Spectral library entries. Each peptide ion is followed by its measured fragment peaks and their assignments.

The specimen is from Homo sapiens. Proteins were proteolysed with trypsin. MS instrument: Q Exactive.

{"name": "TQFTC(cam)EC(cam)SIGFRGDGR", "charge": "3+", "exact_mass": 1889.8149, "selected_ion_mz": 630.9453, "peak_mz": [147.112,173.128,175.119,184.107,186.087,195.076,201.123,212.102,230.113,232.140,246.126,251.067,291.108,292.091,309.118,313.186,361.243,377.181,382.692,428.683,441.239,457.249,482.750,621.361,627.272,627.791,740.403,747.354,822.853,823.349,856.358,860.429,881.473,886.877,890.430,910.512,932.402,938.497,940.485,948.466,960.483,1023.421,1035.514,1041.428,1041.436,1052.536,1124.521,1131.571,1149.596,1154.519,1182.457,1211.559,1229.581,1246.613,1283.506,1413.591,1430.582,1503.734,1514.642,1661.711,1771.757,1896.032], "intensity": [24,17,21,19,12,80,16,52,148,154,41,13,18,36,27,12,18,20,14,13,10,12,12,153,22,23,374,30,15,29,25,12,64,36,15,32,16,168,13,17,14,19,15,64,40,49,72,43,48,14,13,13,80,26,30,233,100,15,381,999,37,16], "label": ["","SI-CO internal","y1","","","","SI internal","b2-H2O","b2","y2","","","","","","","","b3","y7++","","","","y9++","","","","","y7-NH3","y14-NH3++","","","y8-NH3","","y15-NH3++","","","","","","","","","","","","","y10","","","","","","","","","y12","","","y13","y14","y15-H2O",""]}
Estimated probability: 99%